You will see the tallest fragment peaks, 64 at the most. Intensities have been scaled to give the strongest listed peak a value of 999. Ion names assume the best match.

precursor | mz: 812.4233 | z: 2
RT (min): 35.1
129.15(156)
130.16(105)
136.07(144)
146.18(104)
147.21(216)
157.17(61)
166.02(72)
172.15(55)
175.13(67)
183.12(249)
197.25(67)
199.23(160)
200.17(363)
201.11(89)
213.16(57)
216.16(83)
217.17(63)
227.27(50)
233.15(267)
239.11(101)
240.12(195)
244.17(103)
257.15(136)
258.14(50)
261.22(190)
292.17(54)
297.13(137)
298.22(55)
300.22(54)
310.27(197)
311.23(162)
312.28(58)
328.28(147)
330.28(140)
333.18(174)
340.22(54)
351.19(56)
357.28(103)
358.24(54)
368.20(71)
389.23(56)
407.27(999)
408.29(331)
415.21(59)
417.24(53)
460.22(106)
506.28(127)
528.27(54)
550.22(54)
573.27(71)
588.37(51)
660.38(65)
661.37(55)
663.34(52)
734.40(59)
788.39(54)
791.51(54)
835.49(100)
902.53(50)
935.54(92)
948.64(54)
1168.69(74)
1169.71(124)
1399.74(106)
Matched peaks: 147.21 -> y1 +K, 407.27 -> y3 +PY, 506.28 -> y4 +V, 734.40 -> y6 +DI, 835.49 -> y7 +T, 948.64 -> y8 +L, 1168.69 -> y10 +GY, 200.17 -> b2 +AQ, 328.28 -> b3 +Q, 129.15 -> y1-H2O, 292.17 -> y2-H2O, 389.23 -> y3-H2O, 183.12 -> b2-NH3, 172.15 -> a2, 300.22 -> a3, 310.27 -> y2 or b3-H2O, 136.07 -> immonium Y, 408.29 -> y3 M+1
Sequences that fit:
  AQQQGYLTDIVPYK (99%)
Formula: C74H114N18O23
Calculated monoisotopic mass: 1622.8304 Da
Cleavages seen: 9 of 13
Protein match: acetyl-CoA C-acyltransferase (551775, A0A7M7RCD8)
Protein's organism: Apis mellifera
Measured neutral mass: 1622.832 Da

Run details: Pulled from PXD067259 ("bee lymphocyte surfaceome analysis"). The sample was sourced from Apis mellifera. Conditions of this sample: material: hemocytes; extract: cell-surface tryptic shaving peptides. Enzyme: trypsin. Instrument: Orbitrap Exploris 240, HCD. Fragment masses are of low resolution, good to about 0.5 m/z.